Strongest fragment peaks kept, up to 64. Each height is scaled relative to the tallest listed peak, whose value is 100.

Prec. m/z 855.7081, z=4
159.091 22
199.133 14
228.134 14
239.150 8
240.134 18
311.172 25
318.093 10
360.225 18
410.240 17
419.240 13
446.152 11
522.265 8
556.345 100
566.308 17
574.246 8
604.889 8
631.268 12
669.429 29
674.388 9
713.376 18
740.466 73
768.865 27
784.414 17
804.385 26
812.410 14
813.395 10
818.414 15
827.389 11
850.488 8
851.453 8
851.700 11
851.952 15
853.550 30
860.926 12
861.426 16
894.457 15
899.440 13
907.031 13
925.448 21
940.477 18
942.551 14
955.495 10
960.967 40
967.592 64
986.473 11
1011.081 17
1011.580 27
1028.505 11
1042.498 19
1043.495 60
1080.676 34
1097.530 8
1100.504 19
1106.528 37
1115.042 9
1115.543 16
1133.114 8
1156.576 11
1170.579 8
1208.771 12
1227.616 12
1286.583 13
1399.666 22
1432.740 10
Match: GASDDKGPVLC[Carbamidomethyl]WIHAIEAYQKLNIALPVNVK - 0.99
PTMs: carbamidomethylation on C11
Formula: C155H247N41O44S
Monoisotopic mass: 3418.8071 Da
Precursor mass error: -1.1 ppm
Cleavages seen: 22 of 30
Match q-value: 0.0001
Protein's organism: Drosophila melanogaster
Precursor neutral mass: 3418.803 Da
Assignments:
imm(W) 159.091
internal-LN 228.134
internal-PVN 311.172
internal-SDD 318.093
y3 360.225
internal-PVNV 410.240
b5 446.152
y5 556.345
b6 574.246
y11^2 604.889
b7 631.268
y6 669.429
y18^3 674.388
y7 740.466
b14^2 768.865
b15^2 804.385
b22^3 818.414
b9 827.389
y15^2 850.488
parent-NH3^4 851.453
parent-NH3^4 M+1 851.700
parent-NH3^4 M+2 851.952
y8 853.550
b16^2 860.926
b16^2 M+1 861.426
y16^2 907.031
b17^2 925.448
b10 940.477
y17^2 942.551
b26^3 955.495
b18^2 960.967
y9 967.592
y18^2 1011.081
y18^2 M+1 1011.580
b19^2 1042.498
y10 1080.676
b20-H2O^2 1097.530
b11 1100.504
b20^2 1106.528
b21^2 1170.579
y11 1208.771
b12 1286.583
b13 1399.666
b26^2 1432.740

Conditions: The biological source of the sample is Drosophila melanogaster. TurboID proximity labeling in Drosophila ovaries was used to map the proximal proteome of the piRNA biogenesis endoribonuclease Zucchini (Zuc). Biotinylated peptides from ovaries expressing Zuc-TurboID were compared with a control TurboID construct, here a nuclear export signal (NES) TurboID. The proteins had been digested by trypsin. The spectra come from Orbitrap Eclipse, and fragmentation was by HCD.